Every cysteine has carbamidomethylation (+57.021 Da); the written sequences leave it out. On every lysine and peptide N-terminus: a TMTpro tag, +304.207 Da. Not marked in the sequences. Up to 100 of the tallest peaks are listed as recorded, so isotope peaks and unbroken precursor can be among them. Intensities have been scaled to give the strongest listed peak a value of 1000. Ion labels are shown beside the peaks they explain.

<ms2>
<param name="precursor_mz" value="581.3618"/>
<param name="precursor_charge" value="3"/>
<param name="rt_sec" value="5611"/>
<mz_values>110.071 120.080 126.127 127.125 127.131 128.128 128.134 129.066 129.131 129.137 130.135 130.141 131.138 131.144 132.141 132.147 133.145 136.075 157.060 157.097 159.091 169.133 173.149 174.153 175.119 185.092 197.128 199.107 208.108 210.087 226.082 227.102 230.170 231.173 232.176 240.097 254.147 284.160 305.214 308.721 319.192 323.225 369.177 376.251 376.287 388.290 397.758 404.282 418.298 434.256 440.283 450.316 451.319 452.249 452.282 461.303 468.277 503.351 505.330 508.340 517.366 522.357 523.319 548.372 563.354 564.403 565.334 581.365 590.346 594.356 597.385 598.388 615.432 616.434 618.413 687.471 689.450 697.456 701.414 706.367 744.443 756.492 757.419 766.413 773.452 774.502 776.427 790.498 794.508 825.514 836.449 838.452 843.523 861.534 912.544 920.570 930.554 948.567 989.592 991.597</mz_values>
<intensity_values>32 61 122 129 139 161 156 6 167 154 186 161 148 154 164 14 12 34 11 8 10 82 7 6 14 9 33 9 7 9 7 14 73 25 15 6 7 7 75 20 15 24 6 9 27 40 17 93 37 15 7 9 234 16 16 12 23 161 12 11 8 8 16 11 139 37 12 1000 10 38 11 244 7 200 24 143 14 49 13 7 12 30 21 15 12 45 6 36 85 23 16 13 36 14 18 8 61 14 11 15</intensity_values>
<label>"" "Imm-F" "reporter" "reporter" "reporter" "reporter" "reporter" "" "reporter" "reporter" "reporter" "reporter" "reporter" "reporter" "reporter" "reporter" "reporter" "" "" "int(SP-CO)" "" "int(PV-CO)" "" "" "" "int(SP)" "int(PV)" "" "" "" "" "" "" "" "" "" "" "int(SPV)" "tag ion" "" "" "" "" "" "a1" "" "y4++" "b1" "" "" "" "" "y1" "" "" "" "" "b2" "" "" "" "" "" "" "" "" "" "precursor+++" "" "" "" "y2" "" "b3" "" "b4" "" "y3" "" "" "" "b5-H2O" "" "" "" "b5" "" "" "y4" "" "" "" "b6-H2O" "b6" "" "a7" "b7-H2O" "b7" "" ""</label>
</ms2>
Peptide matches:
#1 VVLASSSPVFK	99%
Theoretical neutral mass: 1741.0635 Da
Share of listed intensity explained: 80%
Source protein: Kelch-like ECH-associated protein 1 (Keap1, Q9Z2X8)
Protein positions: 98-108
Measured neutral mass: 1741.064 Da
Residues the ladder does not order: none

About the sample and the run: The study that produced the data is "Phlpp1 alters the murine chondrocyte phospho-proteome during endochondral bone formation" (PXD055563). The sample was taken from Mus musculus. Sample conditions: material: chondrocytes; extract: total protein (unenriched); fraction: 09. Cleaved with trypsin. Mass spectrometer used: Orbitrap Fusion Lumos.